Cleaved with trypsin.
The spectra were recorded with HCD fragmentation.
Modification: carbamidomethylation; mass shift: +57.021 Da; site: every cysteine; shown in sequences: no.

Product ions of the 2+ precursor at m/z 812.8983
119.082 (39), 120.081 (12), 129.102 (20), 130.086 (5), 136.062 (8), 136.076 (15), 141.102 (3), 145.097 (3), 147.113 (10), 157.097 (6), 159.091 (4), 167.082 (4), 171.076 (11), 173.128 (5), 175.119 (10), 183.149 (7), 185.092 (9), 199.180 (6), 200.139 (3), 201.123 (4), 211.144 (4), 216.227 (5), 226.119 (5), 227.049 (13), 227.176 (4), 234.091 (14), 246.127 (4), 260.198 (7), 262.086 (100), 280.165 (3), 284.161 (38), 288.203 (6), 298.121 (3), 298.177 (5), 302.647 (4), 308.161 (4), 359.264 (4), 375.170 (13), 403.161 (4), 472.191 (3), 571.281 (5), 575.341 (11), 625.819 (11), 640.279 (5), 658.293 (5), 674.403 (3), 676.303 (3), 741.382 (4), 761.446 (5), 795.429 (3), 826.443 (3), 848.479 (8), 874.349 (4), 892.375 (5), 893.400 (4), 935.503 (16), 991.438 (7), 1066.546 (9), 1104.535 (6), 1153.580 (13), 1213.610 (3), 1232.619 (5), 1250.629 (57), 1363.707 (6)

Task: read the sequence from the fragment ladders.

The precursor appears at m/z 812.8983 with charge 2+; its neutral mass is 1623.782 Da.

y series, read from the C-terminus, starting from water plus a proton (19.018):
y1 147.113: +128.095 = K
y2 260.198: +113.085 = L/I
y3 359.264: +99.066 = V
y5 575.341: +216.077 = a gap (could be D + T, or E + S, in either order)
y6 674.403: +99.062 = V
y7 761.446: +87.043 = S
y8 848.479: +87.033 = S
y9 935.503: +87.024 = S
y10 1066.546: +131.043 = M
y11 1153.580: +87.034 = S
y12 1250.629: +97.049 = P
y13 1363.707: +113.078 = L/I
Subtract the last y ion from the whole peptide (MH+): 261.08 = a gap (could be C(+57.02) + T, or M(+15.99) + N, in either order)

Reading from the N-terminal end, the b series starts at a proton (1.007):
b2 262.086: +261.079 = a gap (could be C(+57.02) + T, or M(+15.99) + N, in either order)
b3 375.170: +113.084 = L/I

Partial sequence: (261.079 Da)LPSMSSSV(216.077 Da)VLK. Mass does not tell L from I, so L stands for either.

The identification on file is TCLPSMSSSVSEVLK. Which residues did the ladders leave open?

TC[Carbamidomethyl] weighs 261.078, for the gap of 261.079.
SE weighs 216.075, for the gap of 216.077.
Peptide mass: 1623.785 Da (calculated).

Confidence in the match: 0.99
Matched peaks: 147.113 [y1+], 260.198 [y2+], 359.264 [y3+], 575.341 [y5+], 674.403 [y6+], 761.446 [y7+], 848.479 [y8+], 935.503 [y9+], 1066.546 [y10+], 1153.580 [y11+], 1250.629 [y12+], 625.819 [y12++], 1363.707 [y13+], 262.086 [b2+], 375.170 [b3+], 129.102 [y1-H2O+], 130.086 [y1-NH3+], 1232.619 [y12-H2O+], 234.091 [a2+], 157.097 [PS-CO internal], 167.082 [PS-H2O internal], 183.149 [LP-CO internal], 185.092 [PS internal], 211.144 [LP internal], 280.165 [LPS-H2O internal], 298.177 [LPS internal]